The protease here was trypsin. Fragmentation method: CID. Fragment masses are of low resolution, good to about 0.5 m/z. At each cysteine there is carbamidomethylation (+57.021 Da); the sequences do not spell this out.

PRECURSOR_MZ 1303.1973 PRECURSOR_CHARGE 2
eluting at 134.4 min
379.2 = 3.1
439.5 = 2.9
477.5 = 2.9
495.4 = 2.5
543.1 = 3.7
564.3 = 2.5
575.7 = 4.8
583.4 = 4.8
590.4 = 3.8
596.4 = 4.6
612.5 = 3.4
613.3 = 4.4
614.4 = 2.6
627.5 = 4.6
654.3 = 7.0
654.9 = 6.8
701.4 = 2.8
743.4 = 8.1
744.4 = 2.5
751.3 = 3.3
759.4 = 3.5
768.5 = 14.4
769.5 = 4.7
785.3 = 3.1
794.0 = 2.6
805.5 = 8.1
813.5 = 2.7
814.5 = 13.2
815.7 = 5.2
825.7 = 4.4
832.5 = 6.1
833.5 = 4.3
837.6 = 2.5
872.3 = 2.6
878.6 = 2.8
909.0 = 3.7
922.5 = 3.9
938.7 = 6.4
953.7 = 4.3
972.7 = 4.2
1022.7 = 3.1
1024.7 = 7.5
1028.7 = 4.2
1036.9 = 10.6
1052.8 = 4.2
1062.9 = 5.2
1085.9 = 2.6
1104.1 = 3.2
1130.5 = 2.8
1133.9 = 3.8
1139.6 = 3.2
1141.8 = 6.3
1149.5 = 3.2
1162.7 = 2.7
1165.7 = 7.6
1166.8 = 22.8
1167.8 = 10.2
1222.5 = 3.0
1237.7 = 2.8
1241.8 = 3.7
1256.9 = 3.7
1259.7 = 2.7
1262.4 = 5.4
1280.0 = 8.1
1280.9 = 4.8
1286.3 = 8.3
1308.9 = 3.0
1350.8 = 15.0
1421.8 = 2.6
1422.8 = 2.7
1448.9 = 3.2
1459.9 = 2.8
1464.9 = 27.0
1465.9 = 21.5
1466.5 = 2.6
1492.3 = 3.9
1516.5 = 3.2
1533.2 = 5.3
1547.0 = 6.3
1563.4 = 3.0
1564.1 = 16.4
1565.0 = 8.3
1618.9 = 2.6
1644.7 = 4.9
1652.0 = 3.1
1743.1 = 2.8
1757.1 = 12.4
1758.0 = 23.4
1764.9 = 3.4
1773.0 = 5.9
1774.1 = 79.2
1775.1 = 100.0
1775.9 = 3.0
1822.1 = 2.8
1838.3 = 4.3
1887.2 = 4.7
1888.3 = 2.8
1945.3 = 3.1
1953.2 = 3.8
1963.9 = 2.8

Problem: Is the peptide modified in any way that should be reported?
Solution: Yes, this peptide carries a heavy SILAC label on K26.

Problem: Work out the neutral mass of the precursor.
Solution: The value is 2604.380 Da, the product of (m/z − 1.00728) and 2.

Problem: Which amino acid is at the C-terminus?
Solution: Lysine (K).

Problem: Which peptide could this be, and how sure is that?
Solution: FEASVAGGIPIVNAINNGLNANNISK[+8.0142]
Reliability: confident, 99%
Also possible: nothing close

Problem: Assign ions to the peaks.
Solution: {"583.4": "y5", "701.4": "b8-18", "768.5": "y7", "769.5": "y7+i", "814.5": "b9-18", "815.7": "b9-18+i", "832.5": "b9", "938.7": "y9", "972.7": "y19^2", "1024.7": "b11-18", "1036.9": "y21^2", "1052.8": "y10", "1141.8": "b12", "1166.8": "y11", "1167.8": "y11+i", "1237.7": "b13-18", "1308.9": "b14-18", "1350.8": "y13", "1421.8": "b15-18", "1464.9": "y14", "1465.9": "y14+i", "1547.0": "y15-17", "1564.1": "y15", "1565.0": "y15+i", "1757.1": "y17-17", "1774.1": "y17", "1775.1": "y17+i", "1887.2": "y18", "1888.3": "y18+i"}

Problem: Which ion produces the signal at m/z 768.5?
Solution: m/z 768.5 is y7: the last 7 residues (NANNISK), charge 1+.

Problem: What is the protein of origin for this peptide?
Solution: Homoserine dehydrogenase (metL, A0A0H3K8E1), residues 128 to 153.